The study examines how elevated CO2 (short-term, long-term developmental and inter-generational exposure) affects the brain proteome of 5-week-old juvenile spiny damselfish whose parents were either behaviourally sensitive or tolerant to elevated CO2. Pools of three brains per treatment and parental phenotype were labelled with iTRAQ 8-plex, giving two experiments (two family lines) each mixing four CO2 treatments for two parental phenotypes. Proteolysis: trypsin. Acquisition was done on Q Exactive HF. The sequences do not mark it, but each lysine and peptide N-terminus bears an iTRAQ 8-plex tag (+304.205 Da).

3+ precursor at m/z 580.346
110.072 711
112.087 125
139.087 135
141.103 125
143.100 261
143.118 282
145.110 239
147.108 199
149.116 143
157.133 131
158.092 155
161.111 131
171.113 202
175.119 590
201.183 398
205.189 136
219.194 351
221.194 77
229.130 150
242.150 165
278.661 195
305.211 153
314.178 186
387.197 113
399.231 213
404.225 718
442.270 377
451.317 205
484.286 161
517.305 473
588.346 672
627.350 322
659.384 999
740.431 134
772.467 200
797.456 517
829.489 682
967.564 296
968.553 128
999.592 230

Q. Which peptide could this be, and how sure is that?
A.
  HGGALGLGLAALGTAR, probability 0.99

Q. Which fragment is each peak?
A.
175.119: y_1
404.225: y_4
517.305: y_5
588.346: y_6
659.384: y_7
772.467: y_8
829.489: y_9
999.592: y_11
442.270: b_1
278.661: b_3^2
627.350: b_4
314.178: b_4^2
740.431: b_5
797.456: b_6
399.231: b_6^2
967.564: b_8
484.286: b_8^2
158.092: y_1-NH3
229.130: y_2-NH3
387.197: y_4-NH3
143.118: int(LG-CO)
171.113: int(LG)
242.150: int(GAL)
110.072: imm(H)
112.087: imm(R-NH3)
305.211: whole tag

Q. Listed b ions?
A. b1, b3, b4, b5, b6 and b8.

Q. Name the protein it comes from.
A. 26S proteasome non-ATPase regulatory subunit 1 (A0A3Q1EYW1), residues 476 to 491.